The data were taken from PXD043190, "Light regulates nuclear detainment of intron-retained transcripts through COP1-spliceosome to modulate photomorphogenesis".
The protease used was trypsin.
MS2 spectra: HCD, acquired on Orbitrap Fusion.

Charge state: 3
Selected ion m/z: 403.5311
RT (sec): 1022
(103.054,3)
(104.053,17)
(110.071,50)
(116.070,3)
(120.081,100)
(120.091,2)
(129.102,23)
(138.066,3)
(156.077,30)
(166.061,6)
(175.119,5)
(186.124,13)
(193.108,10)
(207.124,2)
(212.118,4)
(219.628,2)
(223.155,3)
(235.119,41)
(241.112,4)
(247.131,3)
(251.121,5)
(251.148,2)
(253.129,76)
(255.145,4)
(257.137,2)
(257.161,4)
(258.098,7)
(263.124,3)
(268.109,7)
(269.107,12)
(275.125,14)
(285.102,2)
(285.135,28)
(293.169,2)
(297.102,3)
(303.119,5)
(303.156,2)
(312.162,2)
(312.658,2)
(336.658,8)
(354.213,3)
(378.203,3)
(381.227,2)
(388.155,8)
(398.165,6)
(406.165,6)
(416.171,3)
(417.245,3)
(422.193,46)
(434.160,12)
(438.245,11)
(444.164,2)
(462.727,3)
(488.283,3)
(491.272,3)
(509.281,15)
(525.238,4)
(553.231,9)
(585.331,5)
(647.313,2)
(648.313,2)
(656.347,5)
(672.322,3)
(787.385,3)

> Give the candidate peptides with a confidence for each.
FHHMFAGKPH
Confidence in the match: 0.99
Competing matches: nothing close

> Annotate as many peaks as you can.
104.053 (M immonium), 110.071 (H immonium), 120.081 (F immonium), 138.066 (y1-H2O), 156.077 (y1), 186.124 (internal GK), 219.628 (y4^2), 235.119 (y2-H2O), 241.112 (internal HM-CO), 247.131 (internal HH-CO), 253.129 (y2), 255.145 (y5^2), 257.137 (a2), 257.161 (internal AGK), 269.107 (internal HM), 275.125 (internal HH), 285.135 (b2), 354.213 (internal AGKP), 381.227 (y3), 406.165 (internal HHM), 416.171 (internal HMF), 422.193 (b3), 438.245 (y4), 462.727 (y8^2), 509.281 (y5), 525.238 (a4), 553.231 (b4), 656.347 (y6), 787.385 (y7)

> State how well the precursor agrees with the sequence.
Calculated m/z: 403.5309; error: +0.5 ppm.